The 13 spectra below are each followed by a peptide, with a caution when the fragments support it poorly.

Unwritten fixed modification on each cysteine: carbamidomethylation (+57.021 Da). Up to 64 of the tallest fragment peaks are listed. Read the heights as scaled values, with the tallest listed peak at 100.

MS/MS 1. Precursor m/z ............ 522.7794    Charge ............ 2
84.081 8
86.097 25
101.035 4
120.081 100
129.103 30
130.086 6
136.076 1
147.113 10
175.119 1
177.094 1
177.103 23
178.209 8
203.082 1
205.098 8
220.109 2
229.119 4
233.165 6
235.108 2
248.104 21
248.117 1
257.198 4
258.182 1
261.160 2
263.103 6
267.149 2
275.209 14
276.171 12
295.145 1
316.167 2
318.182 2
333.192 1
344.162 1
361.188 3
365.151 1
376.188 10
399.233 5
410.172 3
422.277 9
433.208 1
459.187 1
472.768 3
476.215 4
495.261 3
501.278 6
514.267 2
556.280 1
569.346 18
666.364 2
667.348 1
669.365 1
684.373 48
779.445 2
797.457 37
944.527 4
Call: (ac)-GFLDFFKK at M+1, 0.90
PTMs: acetylation on the N-terminus
Peaks accounted for: 84.081 -> immonium K-NH3, 86.097 -> immonium L/I, 120.081 -> immonium F, 129.103 -> y1-H2O, 130.086 -> y1-NH3, 147.113 -> y1, 229.119 -> internal-LD, 233.165 -> internal-FL-CO, 235.108 -> internal-DF-CO, 257.198 -> y2-H2O, 258.182 -> y2-NH3, 261.160 -> internal-FL, 263.103 -> internal-DF, 267.149 -> internal-FF-CO, 275.209 -> y2, 276.171 -> internal-FK, 295.145 -> internal-FF, 376.188 -> internal-FLD, 399.233 -> y6++, 410.172 -> internal-DFF, 422.277 -> y3, 472.768 -> y7++, 569.346 -> y4, 666.364 -> y5-H2O, 667.348 -> y5-NH3, 684.373 -> y5, 779.445 -> y6-H2O, 797.457 -> y6, 944.527 -> y7

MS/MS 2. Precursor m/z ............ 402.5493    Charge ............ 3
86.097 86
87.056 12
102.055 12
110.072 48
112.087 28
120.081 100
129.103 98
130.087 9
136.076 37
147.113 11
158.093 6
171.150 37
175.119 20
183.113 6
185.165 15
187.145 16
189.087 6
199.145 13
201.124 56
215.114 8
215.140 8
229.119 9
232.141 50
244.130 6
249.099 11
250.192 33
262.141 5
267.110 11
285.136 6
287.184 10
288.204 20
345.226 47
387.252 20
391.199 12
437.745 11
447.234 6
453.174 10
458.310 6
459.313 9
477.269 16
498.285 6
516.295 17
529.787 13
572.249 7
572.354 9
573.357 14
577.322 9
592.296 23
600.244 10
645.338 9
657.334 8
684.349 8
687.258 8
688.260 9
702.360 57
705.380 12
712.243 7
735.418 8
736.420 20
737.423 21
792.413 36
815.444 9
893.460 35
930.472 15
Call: FKN(deam)LGFHVN(deam)K, 0.99
PTMs: deamidation on N3 and deamidation on N9 | Precursor mass error: +1.7 ppm
Peaks accounted for: 86.097 -> immonium L/I, 110.072 -> immonium H, 120.081 -> immonium F, 129.103 -> y1-H2O, 130.087 -> y1-NH3, 147.113 -> y1, 244.130 -> b4-NH3++, 262.141 -> y2, 391.199 -> b3, 529.787 -> y9++, 645.338 -> y5, 702.360 -> y6, 815.444 -> y7, 930.472 -> y8

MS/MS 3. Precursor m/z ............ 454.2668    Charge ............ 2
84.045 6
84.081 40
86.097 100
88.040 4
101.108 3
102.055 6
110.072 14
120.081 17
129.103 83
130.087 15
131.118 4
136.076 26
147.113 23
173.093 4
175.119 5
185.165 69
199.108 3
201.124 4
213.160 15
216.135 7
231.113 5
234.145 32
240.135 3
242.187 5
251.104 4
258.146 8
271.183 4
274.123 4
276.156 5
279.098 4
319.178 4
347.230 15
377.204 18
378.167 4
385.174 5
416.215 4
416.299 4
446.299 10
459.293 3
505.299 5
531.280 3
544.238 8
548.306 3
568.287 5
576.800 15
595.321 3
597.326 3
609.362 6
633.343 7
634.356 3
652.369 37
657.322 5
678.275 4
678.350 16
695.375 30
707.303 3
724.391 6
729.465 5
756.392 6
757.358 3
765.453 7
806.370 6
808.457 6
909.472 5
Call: (ac)-VIFKTEK at M+1, 0.90
PTMs: acetylation on the N-terminus
Peaks accounted for: 84.045 -> immonium E-H2O, 84.081 -> immonium K-NH3, 86.097 -> immonium L/I, 101.108 -> immonium K, 102.055 -> immonium E, 120.081 -> immonium F, 129.103 -> y1-H2O, 130.087 -> y1-NH3, 147.113 -> y1, 258.146 -> y2-H2O, 276.156 -> y2, 377.204 -> y3, 505.299 -> y4, 634.356 -> y5-H2O, 652.369 -> y5, 765.453 -> y6

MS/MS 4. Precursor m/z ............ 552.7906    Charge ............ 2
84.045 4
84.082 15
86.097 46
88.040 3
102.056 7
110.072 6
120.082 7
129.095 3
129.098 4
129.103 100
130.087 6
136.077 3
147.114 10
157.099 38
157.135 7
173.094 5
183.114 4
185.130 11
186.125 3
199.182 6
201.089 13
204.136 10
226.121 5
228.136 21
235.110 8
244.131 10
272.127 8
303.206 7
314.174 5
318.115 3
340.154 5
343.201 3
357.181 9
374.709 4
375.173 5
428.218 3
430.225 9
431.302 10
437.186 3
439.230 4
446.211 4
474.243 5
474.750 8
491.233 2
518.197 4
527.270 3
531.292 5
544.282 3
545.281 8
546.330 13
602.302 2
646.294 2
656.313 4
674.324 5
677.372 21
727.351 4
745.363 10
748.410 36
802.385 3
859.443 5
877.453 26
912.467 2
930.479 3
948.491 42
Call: (ac)-IAEAMDKVGK at M+1, 0.99
PTMs: acetylation on the N-terminus
Peaks accounted for: 84.045 -> immonium E-H2O, 84.082 -> immonium K-NH3, 86.097 -> immonium L/I, 88.040 -> immonium D, 102.056 -> immonium E, 129.103 -> y1-H2O, 130.087 -> y1-NH3, 147.114 -> y1, 186.125 -> y2-H2O, 204.136 -> y2, 272.127 -> internal-AEA, 303.206 -> y3, 318.115 -> internal-AMD, 343.201 -> internal-DKV, 374.709 -> y7++, 375.173 -> internal-MDK, 430.225 -> y8-H2O++, 431.302 -> y4, 439.230 -> y8++, 446.211 -> internal-AMDK, 474.243 -> internal-MDKV, 474.750 -> y9++, 546.330 -> y5, 677.372 -> y6, 748.410 -> y7, 859.443 -> y8-H2O, 877.453 -> y8, 930.479 -> y9-H2O, 948.491 -> y9

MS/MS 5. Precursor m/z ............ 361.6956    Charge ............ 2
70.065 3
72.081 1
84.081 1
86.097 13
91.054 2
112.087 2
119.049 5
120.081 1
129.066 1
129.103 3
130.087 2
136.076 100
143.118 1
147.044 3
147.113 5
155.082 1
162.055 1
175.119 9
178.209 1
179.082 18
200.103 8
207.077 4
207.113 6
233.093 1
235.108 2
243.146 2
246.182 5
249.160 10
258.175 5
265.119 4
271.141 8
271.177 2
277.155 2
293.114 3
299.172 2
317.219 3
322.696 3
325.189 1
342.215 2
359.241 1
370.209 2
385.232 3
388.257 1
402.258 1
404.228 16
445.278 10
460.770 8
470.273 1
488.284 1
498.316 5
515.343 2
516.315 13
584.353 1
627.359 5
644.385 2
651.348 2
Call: (ac)-YAGAAVK at M+1, 0.90
PTMs: acetylation on the N-terminus
Peaks accounted for: 72.081 -> immonium V, 84.081 -> immonium K-NH3, 129.066 -> internal-AG, 129.103 -> y1-H2O, 130.087 -> y1-NH3, 136.076 -> immonium Y, 147.113 -> y1, 200.103 -> internal-AGA, 246.182 -> y2, 271.141 -> internal-AGAA, 299.172 -> internal-GAAV, 317.219 -> y3, 388.257 -> y4, 445.278 -> y5, 516.315 -> y6

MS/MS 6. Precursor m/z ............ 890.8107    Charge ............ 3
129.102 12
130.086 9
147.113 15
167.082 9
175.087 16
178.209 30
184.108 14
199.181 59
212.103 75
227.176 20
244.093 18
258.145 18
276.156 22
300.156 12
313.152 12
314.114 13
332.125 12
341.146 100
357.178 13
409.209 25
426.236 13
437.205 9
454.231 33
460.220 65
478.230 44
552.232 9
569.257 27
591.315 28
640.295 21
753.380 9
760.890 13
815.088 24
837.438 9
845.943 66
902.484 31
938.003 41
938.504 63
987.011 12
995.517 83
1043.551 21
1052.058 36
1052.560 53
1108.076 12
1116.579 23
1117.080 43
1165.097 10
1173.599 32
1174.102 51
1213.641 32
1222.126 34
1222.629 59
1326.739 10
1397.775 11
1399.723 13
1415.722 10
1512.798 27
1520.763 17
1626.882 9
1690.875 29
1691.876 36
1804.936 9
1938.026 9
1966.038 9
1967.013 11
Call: ILPNEIDAIGITNQRETTVIW(ox)EK at M+1, 0.98
PTMs: oxidation on W21
Peaks accounted for: 129.102 -> y1-H2O, 130.086 -> y1-NH3, 147.113 -> y1, 184.108 -> internal-PN-CO, 199.181 -> a2, 212.103 -> internal-PN, 227.176 -> b2, 244.093 -> internal-NE, 258.145 -> y2-H2O, 276.156 -> y2, 300.156 -> internal-IDA, 314.114 -> internal-W(ox)E-H2O, 332.125 -> internal-W(ox)E, 341.146 -> internal-PNE, 357.178 -> internal-NEI, 454.231 -> internal-LPNE, 460.220 -> y3-H2O, 478.230 -> y3, 569.257 -> internal-PNEID, 591.315 -> y4, 640.295 -> internal-PNEIDA, 760.890 -> y12++, 815.088 -> y21+++, 845.943 -> y14++, 902.484 -> y15++, 938.003 -> y16++, 938.504 -> y16++ iso1, 987.011 -> y17-NH3++, 995.517 -> y17++, 1043.551 -> y18-NH3++, 1052.058 -> y18++, 1052.560 -> y18++ iso1, 1108.076 -> y19-NH3++, 1116.579 -> y19++, 1117.080 -> y19++ iso1, 1165.097 -> y20-NH3++, 1173.599 -> y20++, 1174.102 -> y20++ iso1, 1222.126 -> y21++, 1222.629 -> y21++ iso1, 1520.763 -> y12, 1690.875 -> y14, 1691.876 -> y14 iso1

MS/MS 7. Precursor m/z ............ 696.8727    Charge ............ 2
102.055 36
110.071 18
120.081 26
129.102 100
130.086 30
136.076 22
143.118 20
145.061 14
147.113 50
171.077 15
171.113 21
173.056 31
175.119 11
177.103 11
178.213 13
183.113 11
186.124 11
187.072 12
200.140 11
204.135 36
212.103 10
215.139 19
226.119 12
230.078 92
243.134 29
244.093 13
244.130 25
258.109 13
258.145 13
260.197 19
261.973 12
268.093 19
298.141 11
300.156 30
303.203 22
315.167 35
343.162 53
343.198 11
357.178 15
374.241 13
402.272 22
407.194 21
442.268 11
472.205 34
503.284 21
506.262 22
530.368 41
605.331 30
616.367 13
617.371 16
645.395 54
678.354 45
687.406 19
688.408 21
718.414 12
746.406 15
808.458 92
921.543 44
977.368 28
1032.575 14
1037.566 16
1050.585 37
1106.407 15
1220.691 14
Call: (ac)-EGLEIYDKVVGK at M+1, 0.90
PTMs: acetylation on the N-terminus
Peaks accounted for: 102.055 -> immonium E, 129.102 -> y1-H2O, 130.086 -> y1-NH3, 136.076 -> immonium Y, 147.113 -> y1, 186.124 -> y2-H2O, 204.135 -> y2, 300.156 -> internal-GLE, 303.203 -> y3, 343.198 -> internal-DKV, 402.272 -> y4, 407.194 -> internal-YDK, 442.268 -> internal-DKVV, 506.262 -> internal-YDKV, 530.368 -> y5, 645.395 -> y6, 808.458 -> y7, 921.543 -> y8, 1032.575 -> y9-H2O, 1050.585 -> y9, 1220.691 -> y11

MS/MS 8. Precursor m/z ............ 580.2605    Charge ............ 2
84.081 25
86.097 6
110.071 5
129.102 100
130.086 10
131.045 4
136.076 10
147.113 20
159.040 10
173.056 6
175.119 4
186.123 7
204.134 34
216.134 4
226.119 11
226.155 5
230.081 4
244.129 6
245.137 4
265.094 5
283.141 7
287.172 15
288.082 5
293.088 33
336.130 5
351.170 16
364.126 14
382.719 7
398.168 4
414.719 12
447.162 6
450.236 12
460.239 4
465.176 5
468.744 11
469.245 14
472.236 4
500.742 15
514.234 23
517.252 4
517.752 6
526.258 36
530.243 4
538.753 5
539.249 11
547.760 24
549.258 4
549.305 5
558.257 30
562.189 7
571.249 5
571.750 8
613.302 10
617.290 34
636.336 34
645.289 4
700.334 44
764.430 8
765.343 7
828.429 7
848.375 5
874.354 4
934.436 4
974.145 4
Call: (ac)-DGDKSVYM(ox)GK at M+2, 0.90
PTMs: acetylation on the N-terminus and oxidation on M8
Peaks accounted for: 84.081 -> immonium K-NH3, 129.102 -> y1-H2O, 130.086 -> y1-NH3, 136.076 -> immonium Y, 147.113 -> y1, 186.123 -> y2-H2O, 204.134 -> y2, 287.172 -> y3-CH4SO, 351.170 -> y3, 382.719 -> y7-CH4SO++, 414.719 -> y7++, 450.236 -> y4-CH4SO, 468.744 -> y9-CH4SO++, 469.245 -> y9-CH4SO++ iso1, 472.236 -> y8++, 500.742 -> y9++, 514.234 -> y4, 549.305 -> y5-CH4SO, 613.302 -> y5, 636.336 -> y6-CH4SO, 700.334 -> y6, 764.430 -> y7-CH4SO, 828.429 -> y7

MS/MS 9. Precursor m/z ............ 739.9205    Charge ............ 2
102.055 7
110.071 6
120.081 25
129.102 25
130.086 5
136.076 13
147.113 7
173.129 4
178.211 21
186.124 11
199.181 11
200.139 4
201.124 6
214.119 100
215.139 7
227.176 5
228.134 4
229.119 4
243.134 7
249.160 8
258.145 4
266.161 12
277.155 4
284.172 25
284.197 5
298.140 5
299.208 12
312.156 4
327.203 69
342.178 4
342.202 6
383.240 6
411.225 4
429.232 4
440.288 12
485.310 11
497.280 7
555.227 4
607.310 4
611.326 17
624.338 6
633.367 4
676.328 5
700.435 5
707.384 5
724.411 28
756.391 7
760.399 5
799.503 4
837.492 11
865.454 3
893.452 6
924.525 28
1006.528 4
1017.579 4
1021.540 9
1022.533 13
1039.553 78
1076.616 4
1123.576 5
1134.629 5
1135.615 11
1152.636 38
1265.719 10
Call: (ac)-GILIDSILNNVHK at M+1, 0.90
PTMs: acetylation on the N-terminus
Peaks accounted for: 110.071 -> immonium H, 129.102 -> y1-H2O, 130.086 -> y1-NH3, 147.113 -> y1, 173.129 -> internal-SI-CO, 186.124 -> internal-NV-CO, 199.181 -> internal-IL-CO, 200.139 -> internal-LN-CO, 201.124 -> internal-SI, 214.119 -> internal-NV, 227.176 -> internal-IL, 228.134 -> internal-LN, 229.119 -> internal-ID, 266.161 -> y2-H2O, 284.172 -> y2, 342.178 -> internal-LNN, 342.202 -> internal-LID, 383.240 -> y3, 429.232 -> internal-LIDS, 497.280 -> y4, 611.326 -> y5, 633.367 -> y11++, 707.384 -> y6-NH3, 724.411 -> y6, 837.492 -> y7, 924.525 -> y8, 1021.540 -> y9-H2O, 1022.533 -> y9-NH3, 1039.553 -> y9, 1134.629 -> y10-H2O, 1135.615 -> y10-NH3, 1152.636 -> y10, 1265.719 -> y11

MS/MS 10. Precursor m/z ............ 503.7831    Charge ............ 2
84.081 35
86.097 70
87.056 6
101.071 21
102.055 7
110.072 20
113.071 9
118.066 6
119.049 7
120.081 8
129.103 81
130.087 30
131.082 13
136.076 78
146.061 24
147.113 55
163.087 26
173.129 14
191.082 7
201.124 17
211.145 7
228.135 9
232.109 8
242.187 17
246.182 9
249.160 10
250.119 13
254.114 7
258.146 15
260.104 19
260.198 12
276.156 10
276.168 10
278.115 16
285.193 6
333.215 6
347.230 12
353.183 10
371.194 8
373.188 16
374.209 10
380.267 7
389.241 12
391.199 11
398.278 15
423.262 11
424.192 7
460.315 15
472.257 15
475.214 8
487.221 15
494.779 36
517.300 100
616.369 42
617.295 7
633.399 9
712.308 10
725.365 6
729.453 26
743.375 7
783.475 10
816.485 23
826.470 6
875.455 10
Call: KFN(deam)LINEK, 0.98
PTMs: deamidation on N3 | Precursor mass error: +2.1 ppm
Peaks accounted for: 84.081 -> immonium K-NH3, 86.097 -> immonium L/I, 87.056 -> immonium N, 102.055 -> immonium E, 120.081 -> immonium F, 129.103 -> y1-H2O, 130.087 -> y1-NH3, 147.113 -> y1, 258.146 -> y2-H2O, 276.156 -> y2, 276.168 -> b2, 373.188 -> b3-H2O, 391.199 -> b3, 494.779 -> parent-H2O++, 616.369 -> y5

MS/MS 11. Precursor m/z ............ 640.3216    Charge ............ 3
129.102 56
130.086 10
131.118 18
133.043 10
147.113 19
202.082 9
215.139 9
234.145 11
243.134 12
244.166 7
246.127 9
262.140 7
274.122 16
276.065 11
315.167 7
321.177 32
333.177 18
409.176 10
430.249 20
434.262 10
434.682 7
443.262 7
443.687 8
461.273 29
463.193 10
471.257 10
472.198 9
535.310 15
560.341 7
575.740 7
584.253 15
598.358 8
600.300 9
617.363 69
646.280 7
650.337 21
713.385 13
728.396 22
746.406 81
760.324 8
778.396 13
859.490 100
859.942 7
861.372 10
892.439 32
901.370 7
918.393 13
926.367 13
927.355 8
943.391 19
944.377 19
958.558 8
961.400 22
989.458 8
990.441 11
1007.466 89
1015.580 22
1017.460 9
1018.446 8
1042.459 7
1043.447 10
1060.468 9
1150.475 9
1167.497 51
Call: (ac)-GTSDKNN(deam)GSGVLEGVKADK, 0.55 / (ac)-GTSDKN(deam)NGSGVLEGVKADK, 0.30
Protein match: Outer surface protein A (ospA, Q09087)
Peaks accounted for (top candidate): 129.102 -> y1-H2O, 130.086 -> y1-NH3, 147.113 -> y1, 202.082 -> internal-GSG, 215.139 -> internal-LE-CO, 243.134 -> internal-LE, 262.140 -> y2, 315.167 -> y3-H2O, 333.177 -> y3, 430.249 -> y8++, 443.262 -> y4-H2O, 461.273 -> y4, 560.341 -> y5, 617.363 -> y6, 728.396 -> y7-H2O, 746.406 -> y7, 859.490 -> y8, 958.558 -> y9, 1015.580 -> y10

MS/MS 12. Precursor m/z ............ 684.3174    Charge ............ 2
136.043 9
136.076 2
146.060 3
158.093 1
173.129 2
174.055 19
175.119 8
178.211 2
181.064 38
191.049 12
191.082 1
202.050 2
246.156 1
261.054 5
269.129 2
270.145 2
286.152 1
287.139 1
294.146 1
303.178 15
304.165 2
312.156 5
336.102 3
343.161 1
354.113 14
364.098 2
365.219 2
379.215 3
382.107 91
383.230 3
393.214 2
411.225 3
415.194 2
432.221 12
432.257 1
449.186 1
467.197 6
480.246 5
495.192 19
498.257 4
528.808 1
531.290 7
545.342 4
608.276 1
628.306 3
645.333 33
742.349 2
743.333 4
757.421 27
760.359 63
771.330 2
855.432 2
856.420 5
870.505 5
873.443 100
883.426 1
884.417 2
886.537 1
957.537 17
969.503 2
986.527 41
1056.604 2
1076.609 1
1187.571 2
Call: none found

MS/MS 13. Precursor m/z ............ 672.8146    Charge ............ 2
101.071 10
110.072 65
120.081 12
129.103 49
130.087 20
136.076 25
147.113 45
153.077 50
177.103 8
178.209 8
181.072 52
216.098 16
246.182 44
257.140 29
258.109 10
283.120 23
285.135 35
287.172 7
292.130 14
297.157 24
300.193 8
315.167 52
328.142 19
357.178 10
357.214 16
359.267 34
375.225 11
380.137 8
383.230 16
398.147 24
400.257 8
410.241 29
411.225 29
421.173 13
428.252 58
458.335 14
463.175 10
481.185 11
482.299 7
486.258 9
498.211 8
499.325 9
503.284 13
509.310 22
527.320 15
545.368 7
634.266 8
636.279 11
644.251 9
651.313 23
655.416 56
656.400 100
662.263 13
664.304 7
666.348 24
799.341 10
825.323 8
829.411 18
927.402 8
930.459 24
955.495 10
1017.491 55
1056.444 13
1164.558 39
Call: (ac)-HFSTYYQEVK at M+1, 0.90
PTMs: acetylation on the N-terminus
Peaks accounted for: 101.071 -> immonium Q, 110.072 -> immonium H, 120.081 -> immonium F, 129.103 -> y1-H2O, 130.087 -> y1-NH3, 136.076 -> immonium Y, 147.113 -> y1, 246.182 -> y2, 357.178 -> internal-QEV, 357.214 -> y3-H2O, 375.225 -> y3, 421.173 -> internal-YQE, 486.258 -> y4-NH3, 503.284 -> y4, 666.348 -> y5, 829.411 -> y6, 930.459 -> y7, 1017.491 -> y8, 1164.558 -> y9

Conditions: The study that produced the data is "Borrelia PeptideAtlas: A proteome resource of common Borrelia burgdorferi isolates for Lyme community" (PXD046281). Sample origin: Borreliella burgdorferi. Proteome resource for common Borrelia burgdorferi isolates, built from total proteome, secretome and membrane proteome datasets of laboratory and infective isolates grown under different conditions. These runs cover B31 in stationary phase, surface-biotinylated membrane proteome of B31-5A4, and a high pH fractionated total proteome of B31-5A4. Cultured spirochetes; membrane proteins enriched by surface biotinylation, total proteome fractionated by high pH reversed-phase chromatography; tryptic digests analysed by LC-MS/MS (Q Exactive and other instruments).